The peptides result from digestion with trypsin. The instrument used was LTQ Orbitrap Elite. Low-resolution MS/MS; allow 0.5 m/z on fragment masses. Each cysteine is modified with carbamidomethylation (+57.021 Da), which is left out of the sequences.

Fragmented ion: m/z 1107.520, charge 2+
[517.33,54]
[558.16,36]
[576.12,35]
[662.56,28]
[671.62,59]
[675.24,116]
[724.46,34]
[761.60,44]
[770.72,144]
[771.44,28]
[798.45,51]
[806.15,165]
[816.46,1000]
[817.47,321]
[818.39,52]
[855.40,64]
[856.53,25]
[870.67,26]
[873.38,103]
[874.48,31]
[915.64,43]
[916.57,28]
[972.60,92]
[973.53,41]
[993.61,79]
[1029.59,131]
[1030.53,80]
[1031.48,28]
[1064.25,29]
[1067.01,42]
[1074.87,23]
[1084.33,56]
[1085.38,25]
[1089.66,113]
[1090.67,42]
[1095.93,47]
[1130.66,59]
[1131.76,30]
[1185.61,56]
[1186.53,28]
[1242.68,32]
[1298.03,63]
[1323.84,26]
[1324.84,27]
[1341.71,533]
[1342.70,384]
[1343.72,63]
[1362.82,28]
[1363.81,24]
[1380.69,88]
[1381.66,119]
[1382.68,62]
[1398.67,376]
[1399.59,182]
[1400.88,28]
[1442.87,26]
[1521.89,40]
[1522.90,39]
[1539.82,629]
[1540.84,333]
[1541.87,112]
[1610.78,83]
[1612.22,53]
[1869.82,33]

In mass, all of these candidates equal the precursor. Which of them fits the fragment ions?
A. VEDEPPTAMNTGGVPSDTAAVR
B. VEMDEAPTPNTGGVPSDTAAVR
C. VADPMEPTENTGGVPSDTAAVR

B fits best.

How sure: 0.99
Marked peaks: y5 517.33, y8 +PSD 816.46, y9 +V 915.64, y10 +G 972.60, y11 +G 1029.59, y12 +T 1130.66, y14 +PN 1341.71, y14 2+ 671.62, y15 +T 1442.87, y16 +P 1539.82, y16 2+ 770.72, y17 +A 1610.78, y17 2+ 806.15, y18 2+ +E 870.67, y20 2+ +MD 993.61, b6 675.24, b8 +PT 873.38, b11 +PNT 1185.61, b12 +G 1242.68, b14 +GV 1398.67, b19 1869.82, y8-H2O 798.45, y14-H2O 1323.84, y16-H2O 1521.89, b8-H2O 855.40, b14-H2O 1380.69, b14-NH3 1381.66, y8 M+1 817.47, b8-H2O M+1 856.53, b8 M+1 874.48, y9 M+1 916.57, y10 M+1 973.53, y11 M+1 1030.53, y12 M+1 1131.76, b11 M+1 1186.53, y14 M+1 1342.70, b14-NH3 M+1 1382.68, b14 M+1 1399.59, y16-H2O M+1 1522.90, y16 M+1 1540.84